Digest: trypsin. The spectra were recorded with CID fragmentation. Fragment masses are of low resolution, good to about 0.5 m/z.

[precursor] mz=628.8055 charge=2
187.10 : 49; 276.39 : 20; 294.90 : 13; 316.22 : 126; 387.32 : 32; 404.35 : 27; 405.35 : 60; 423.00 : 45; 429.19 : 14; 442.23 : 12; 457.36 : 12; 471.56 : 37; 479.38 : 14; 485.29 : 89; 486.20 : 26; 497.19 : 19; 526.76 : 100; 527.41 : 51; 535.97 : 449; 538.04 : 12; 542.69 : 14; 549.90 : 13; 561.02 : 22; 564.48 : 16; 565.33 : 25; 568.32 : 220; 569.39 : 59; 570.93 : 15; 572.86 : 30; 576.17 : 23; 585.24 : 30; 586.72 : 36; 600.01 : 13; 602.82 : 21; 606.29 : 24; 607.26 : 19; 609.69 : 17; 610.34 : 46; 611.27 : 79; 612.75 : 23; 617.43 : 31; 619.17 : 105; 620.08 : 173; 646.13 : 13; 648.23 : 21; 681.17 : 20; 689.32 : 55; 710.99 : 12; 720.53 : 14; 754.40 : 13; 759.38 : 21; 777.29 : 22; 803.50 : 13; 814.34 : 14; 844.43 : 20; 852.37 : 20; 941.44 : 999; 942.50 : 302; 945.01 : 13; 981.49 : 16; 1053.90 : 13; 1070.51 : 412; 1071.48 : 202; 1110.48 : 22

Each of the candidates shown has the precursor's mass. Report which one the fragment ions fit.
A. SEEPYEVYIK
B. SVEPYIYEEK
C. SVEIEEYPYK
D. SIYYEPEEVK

(B)
Looking at matched b and y ions, we get 5 for A, 18 for B, 9 for C and 3 for D.

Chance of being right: 99%
Annotation:
ion	m/z
b2	187.10
b3	316.22
y3-H2O	387.32
y3	405.35
y8-H2O^2	526.76
y8^2	535.97
y4	568.32
y4+i	569.39
y9^2	585.24
parent-H2O^2	620.08
b6	689.32
y7	941.44
y7+i	942.50
b8	981.49
y8	1070.51
y8+i	1071.48
b9	1110.48